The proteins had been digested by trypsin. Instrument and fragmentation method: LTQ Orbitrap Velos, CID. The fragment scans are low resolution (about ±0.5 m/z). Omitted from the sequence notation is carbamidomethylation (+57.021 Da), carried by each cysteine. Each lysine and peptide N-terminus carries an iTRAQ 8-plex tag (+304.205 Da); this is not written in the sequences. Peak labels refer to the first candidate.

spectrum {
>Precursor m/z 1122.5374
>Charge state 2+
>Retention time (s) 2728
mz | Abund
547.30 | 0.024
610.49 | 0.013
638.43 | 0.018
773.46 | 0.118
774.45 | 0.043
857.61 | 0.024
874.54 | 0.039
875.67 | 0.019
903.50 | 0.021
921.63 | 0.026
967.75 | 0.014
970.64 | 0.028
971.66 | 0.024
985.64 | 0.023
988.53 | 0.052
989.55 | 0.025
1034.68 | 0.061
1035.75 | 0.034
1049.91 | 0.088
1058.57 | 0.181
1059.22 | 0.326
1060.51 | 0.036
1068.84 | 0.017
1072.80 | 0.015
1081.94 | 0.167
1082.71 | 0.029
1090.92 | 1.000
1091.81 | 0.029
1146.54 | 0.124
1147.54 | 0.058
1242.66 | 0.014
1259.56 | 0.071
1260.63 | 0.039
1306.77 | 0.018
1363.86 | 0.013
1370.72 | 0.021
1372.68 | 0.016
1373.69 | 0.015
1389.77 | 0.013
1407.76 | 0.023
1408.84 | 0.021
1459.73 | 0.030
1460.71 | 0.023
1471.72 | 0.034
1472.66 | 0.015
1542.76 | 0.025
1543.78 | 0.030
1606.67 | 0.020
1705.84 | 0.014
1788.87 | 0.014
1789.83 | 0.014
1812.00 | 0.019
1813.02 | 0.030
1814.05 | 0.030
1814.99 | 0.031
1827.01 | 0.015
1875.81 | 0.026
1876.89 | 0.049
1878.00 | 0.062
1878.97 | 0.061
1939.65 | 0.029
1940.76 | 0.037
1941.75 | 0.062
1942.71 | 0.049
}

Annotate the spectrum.
547.30 y4
773.46 y6 +PE
874.54 y7 +T
988.53 y8 +N
1059.22 y9 +A
1146.54 y10 +S
1259.56 y11 +L
1459.73 y13 +SL
1606.67 y14 +M(ox)
985.64 b6
1370.72 b10
1471.72 b11 +T
1941.75 b15
774.45 y6 13C
875.67 y7 13C
989.55 y8 13C
1147.54 y10 13C
1260.63 y11 13C
1460.71 y13 13C
1472.66 b11 13C
1942.71 b15 13C

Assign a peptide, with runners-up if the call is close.
- SM(ox)VM(ox)SLLSANTPEEDQR - firm, 99%

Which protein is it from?
Nonsense-mediated mRNA decay factor SMG9 (Smg9, Q5PQS6, Rattus norvegicus), residues 218 to 234.

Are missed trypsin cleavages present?
Count: 0.